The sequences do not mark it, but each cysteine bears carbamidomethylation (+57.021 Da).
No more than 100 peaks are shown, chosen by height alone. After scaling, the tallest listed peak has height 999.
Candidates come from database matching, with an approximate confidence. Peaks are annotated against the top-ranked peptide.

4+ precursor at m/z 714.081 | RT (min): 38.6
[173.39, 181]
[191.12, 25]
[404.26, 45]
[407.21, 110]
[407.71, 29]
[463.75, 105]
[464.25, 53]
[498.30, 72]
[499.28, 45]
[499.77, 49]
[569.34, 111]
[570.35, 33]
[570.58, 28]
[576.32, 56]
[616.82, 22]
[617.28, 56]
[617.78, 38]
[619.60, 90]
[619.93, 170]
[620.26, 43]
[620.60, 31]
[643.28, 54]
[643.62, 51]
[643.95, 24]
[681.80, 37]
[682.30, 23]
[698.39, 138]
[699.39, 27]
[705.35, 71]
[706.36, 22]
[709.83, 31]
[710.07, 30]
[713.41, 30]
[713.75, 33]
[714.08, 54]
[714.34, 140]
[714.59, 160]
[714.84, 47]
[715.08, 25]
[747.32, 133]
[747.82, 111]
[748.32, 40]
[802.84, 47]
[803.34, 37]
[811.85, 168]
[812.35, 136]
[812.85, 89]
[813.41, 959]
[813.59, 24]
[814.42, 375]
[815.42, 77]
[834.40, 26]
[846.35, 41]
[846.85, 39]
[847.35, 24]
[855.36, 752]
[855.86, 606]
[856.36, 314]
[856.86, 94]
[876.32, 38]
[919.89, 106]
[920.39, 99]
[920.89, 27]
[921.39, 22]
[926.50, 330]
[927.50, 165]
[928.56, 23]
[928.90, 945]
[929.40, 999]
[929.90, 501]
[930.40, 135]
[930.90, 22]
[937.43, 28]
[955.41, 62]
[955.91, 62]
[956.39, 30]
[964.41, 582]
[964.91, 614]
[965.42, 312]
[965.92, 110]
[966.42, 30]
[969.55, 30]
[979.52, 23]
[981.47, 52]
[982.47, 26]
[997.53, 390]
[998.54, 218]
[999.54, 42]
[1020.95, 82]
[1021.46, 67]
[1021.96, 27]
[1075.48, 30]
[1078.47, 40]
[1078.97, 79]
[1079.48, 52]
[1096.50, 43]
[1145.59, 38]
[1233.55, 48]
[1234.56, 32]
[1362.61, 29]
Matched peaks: 404.26 y3; 407.21 b7(2+); 463.75 b8(2+); 464.25 b8(2+)+i; 498.30 b4; 499.28 b9(2+); 499.77 b9(2+)+i; 569.34 b5; 570.35 b5+i; 570.58 y14(3+); 576.32 y5; 617.28 y10(2+); 617.78 y10(2+)+i; 619.60 y15(3+); 619.93 y15(3+)+i; 620.26 y15(3+)+2i; 620.60 y15(3+)+3i; 643.28 y16(3+); 643.62 y16(3+)+i; 643.95 y16(3+)+2i; 681.80 y11(2+); 682.30 y11(2+)+i; 698.39 b6; 699.39 b6+i; 705.35 y6; 706.36 y6+i; 709.83 p-NH3(4+); 714.08 p(4+); 714.34 p(4+)+i; 714.59 p(4+)+2i; 747.32 y12(2+); 747.82 y12(2+)+i; 748.32 y12(2+)+2i; 802.84 y13-H2O(2+); 803.34 y13-H2O(2+)+i; 811.85 y13(2+); 812.35 y13(2+)+i; 812.85 y13(2+)+2i; 813.41 b7; 814.42 b7+i; 815.42 b7+2i; 834.40 y7; 846.35 y14-H2O(2+); 846.85 y14-H2O(2+)+i; 847.35 y14-H2O(2+)+2i; 855.36 y14(2+); 855.86 y14(2+)+i; 856.36 y14(2+)+2i; 856.86 y14(2+)+3i; 919.89 y15-H2O(2+); 920.39 y15-H2O(2+)+i; 920.89 y15-H2O(2+)+2i; 921.39 y15-H2O(2+)+3i; 926.50 b8; 927.50 b8+i; 928.90 y15(2+); 929.40 y15(2+)+i; 929.90 y15(2+)+2i; 930.40 y15(2+)+3i; 955.41 y16-H2O(2+); 955.91 y16-H2O(2+)+i; 964.41 y16(2+); 964.91 y16(2+)+i; 965.42 y16(2+)+2i; 965.92 y16(2+)+3i; 979.52 b9-H2O; 981.47 y8; 997.53 b9; 998.54 b9+i; 999.54 b9+2i; 1020.95 y17(2+); 1021.46 y17(2+)+i; 1021.96 y17(2+)+2i; 1078.47 y18(2+); 1078.97 y18(2+)+i; 1096.50 y9; 1233.55 y10; 1234.56 y10+i; 1362.61 y11
First choice: RLLDAEDLAFSEMEHDFEEGDRTK (prob. 0.99)
Modifications: none; Molecular formula: C121H185N33O45S; Calculated mass: 2852.2923 Da; Intensity explained: 94%; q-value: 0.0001; From protein: Uncharacterized protein (FEAC_18820, A0A0D8FSZ4); Location: 16-39; Species: Ferrimicrobium acidiphilum

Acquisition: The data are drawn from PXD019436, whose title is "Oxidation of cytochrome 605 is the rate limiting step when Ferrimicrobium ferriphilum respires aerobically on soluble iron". Taxon: Ferrimicrobium acidiphilum DSM 19497. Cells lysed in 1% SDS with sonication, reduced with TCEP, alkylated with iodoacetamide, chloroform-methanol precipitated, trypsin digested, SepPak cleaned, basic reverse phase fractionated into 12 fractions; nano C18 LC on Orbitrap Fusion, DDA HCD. Experimental condition: run type: fraction series; strain: DSM 19497; material: cells; fraction: basic reverse phase fraction 06. The protein sample was treated with trypsin for digestion. Acquired on Orbitrap Fusion with HCD.